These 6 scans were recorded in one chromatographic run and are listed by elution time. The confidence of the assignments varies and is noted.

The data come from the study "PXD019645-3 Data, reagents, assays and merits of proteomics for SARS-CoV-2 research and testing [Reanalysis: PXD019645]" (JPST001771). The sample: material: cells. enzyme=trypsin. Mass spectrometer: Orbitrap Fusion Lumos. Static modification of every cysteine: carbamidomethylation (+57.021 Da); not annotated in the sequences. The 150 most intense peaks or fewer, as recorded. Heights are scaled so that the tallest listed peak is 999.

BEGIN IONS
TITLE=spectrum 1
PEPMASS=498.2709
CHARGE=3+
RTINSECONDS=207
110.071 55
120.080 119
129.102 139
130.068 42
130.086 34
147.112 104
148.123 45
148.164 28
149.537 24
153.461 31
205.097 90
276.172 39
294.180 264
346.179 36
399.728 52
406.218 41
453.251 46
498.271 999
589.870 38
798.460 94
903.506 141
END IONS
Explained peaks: nothing assigned
Putative peptide: not identified
Precursor neutral mass: 1491.791 Da

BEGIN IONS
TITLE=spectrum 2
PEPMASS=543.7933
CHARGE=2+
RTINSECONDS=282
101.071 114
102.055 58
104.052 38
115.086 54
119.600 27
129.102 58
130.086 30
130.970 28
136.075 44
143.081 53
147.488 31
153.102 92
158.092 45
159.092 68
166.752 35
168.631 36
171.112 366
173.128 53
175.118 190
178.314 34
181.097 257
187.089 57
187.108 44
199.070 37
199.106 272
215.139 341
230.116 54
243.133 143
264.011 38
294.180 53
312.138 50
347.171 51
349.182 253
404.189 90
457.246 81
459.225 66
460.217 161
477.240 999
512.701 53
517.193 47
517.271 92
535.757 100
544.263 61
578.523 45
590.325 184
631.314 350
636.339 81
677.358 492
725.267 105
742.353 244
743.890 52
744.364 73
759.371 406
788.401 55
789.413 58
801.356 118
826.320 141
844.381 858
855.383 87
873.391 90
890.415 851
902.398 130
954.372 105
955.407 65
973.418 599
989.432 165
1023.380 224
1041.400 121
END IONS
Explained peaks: nothing assigned
Putative peptide: unknown
Precursor neutral mass: 1085.572 Da

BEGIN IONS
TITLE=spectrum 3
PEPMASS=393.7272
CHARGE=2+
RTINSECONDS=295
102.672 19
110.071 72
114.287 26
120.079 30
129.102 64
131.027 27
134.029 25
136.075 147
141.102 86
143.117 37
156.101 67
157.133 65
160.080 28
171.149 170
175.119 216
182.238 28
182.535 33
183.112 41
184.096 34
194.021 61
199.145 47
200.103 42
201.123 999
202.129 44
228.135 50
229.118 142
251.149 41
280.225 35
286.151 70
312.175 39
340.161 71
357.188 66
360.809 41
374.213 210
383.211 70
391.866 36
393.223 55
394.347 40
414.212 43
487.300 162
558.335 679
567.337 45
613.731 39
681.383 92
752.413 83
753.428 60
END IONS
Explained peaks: y1 at 175.119, y3 at 374.213, y4 at 487.300, y5 at 558.335, b2 at 229.118, y2-NH3 at 286.151, y3-NH3 at 357.188, a2 at 201.123, internal AQ at 200.103
Putative peptide: DIAIAQR
How sure: 70%
Precursor neutral mass: 785.440 Da

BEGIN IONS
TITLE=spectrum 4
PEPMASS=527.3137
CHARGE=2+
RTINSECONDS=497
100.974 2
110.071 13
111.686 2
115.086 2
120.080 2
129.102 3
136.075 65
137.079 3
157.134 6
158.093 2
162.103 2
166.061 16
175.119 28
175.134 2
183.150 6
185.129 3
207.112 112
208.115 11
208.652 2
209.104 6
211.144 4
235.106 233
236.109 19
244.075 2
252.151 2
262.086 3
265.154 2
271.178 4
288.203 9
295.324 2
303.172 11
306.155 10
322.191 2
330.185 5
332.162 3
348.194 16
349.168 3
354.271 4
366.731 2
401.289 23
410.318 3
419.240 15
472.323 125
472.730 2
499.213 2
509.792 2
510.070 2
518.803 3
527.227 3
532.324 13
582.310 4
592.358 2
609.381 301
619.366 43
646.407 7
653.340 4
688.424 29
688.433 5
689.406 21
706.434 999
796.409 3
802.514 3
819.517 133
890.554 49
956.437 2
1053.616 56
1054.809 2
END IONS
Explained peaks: y1 at 175.119, y2 at 288.203, y5 at 706.434, y6 at 819.517, b2 at 235.106, b3 at 348.194, y1-NH3 at 158.093, y2-NH3 at 271.178, y5-NH3 at 689.406, a2 at 207.112, parent-NH3^2+ at 518.803, parent at 1053.616, internal YRV at 419.240, internal IYRV at 532.324, immonium Y at 136.075, immonium Y iso1 at 137.079, a2 iso1 at 208.115, b2 iso1 at 236.109
Putative peptide: AYIYRVIR
How sure: 50%
Precursor neutral mass: 1052.613 Da

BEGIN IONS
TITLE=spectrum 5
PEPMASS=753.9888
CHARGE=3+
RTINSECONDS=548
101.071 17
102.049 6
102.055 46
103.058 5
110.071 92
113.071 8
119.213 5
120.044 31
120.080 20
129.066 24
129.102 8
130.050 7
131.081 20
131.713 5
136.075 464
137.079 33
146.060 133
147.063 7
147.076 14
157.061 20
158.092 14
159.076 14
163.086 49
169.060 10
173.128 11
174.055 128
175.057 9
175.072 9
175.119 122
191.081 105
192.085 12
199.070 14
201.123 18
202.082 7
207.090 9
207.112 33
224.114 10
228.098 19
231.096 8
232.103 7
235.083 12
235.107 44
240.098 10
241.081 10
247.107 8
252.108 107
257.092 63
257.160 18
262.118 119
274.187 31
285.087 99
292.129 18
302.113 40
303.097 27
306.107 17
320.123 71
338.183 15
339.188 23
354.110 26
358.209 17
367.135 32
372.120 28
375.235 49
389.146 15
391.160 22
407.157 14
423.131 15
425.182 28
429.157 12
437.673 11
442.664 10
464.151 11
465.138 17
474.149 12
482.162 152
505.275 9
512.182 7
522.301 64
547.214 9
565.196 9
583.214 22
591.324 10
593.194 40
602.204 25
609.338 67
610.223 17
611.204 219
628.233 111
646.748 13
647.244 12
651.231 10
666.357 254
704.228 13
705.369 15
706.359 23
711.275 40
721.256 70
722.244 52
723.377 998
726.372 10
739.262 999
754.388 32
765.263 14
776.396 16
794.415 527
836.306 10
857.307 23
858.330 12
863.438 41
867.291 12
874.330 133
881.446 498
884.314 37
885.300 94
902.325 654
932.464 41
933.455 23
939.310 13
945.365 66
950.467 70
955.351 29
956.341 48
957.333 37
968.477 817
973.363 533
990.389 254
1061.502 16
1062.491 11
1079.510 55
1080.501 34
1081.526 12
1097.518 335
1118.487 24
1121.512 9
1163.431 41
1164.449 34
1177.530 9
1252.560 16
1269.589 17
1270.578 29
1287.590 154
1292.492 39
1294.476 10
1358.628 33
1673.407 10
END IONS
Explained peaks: nothing assigned
Putative peptide: unassigned
Precursor neutral mass: 2258.945 Da

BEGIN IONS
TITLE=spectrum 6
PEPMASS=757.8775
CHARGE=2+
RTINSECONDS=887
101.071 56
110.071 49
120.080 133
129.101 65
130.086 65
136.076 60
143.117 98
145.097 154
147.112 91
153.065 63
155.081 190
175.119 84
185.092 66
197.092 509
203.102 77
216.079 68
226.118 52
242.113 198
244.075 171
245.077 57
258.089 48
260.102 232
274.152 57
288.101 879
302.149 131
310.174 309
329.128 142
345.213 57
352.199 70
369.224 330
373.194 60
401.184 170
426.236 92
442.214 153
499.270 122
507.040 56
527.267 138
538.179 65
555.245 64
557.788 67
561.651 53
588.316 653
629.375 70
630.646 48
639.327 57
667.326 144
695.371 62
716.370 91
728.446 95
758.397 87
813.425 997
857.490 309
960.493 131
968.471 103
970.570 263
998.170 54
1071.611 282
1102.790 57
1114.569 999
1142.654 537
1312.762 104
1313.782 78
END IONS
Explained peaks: nothing assigned
Putative peptide: none found
Precursor neutral mass: 1513.740 Da